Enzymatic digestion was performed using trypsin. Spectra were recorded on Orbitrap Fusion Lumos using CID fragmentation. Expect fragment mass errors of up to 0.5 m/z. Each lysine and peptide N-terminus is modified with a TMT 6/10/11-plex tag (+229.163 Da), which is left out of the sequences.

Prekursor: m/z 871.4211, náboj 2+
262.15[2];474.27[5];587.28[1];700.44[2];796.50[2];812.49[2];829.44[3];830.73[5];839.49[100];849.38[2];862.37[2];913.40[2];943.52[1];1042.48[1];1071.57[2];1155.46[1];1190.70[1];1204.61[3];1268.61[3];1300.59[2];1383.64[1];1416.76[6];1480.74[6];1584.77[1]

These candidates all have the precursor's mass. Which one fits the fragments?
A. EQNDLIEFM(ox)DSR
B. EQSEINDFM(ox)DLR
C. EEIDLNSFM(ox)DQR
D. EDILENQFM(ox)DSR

Choice D (EDILENQFM(ox)DSR). b and y ion matches: 6 for A, 2 for B, 4 for C and 13 for D.

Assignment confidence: 99%
Peak assignments: y2 262.15, b2 474.27, b4 700.44, b5 829.44, y7 913.40, b6 943.52, y8 1042.48, b7 1071.57, y10 1268.61, y11 1383.64, b10 1480.74